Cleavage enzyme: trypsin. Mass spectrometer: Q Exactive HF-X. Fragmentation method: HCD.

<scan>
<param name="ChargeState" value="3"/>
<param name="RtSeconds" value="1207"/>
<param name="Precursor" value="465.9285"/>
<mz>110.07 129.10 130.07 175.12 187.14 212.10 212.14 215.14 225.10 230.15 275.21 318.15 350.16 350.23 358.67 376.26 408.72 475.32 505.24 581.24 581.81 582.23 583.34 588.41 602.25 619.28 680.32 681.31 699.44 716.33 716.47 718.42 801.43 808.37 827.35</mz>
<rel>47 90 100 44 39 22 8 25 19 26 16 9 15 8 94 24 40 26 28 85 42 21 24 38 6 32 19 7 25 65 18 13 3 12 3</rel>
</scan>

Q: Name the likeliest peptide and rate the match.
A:
1. HSAGGGNVQIVTKK (prob. 0.99)

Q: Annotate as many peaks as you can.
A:
110.07: imm(H)
129.10: y1-H2O
225.10: b2
275.21: y2
350.23: y6-NH3²⁺
376.26: y3
475.32: y4
581.24: b7
588.41: y5
680.32: b8
699.44: y6-NH3
716.47: y6
808.37: b9

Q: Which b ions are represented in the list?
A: b2, b7, b8 and b9.

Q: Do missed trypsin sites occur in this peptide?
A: 1 missed: after K13.

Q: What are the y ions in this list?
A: y2, y3, y4, y5 and y6.